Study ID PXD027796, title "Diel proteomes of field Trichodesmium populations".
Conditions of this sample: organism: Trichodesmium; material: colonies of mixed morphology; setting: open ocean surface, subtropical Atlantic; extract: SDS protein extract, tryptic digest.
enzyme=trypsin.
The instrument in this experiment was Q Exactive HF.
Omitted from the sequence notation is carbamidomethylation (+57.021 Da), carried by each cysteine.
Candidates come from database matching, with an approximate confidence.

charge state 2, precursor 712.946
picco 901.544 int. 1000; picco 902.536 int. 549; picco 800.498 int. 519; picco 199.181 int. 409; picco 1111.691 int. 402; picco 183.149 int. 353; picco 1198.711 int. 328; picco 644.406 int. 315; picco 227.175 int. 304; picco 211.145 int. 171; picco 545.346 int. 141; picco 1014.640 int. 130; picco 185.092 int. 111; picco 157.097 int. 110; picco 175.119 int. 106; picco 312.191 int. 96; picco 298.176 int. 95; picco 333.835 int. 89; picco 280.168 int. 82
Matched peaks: 175.119 (y1+), 545.346 (y5+), 644.406 (y6+), 800.498 (y8+), 901.544 (y9+), 1014.640 (y10+), 1111.691 (y11+), 1198.711 (y12+), 227.175 (b2+), 199.181 (a2+), 157.097 (int GV), 183.149 (int PI-CO), 185.092 (int SP), 211.145 (int PI), 298.176 (int ISP), 312.191 (int PIT)
Best candidate: LISPITGVVSALVR
Confidence: 99%
Elemental formula: C65H117N17O18
Calculated monoisotopic mass: 1423.8762 Da
Matched intensity: 86%
Bond coverage: 8 of 13
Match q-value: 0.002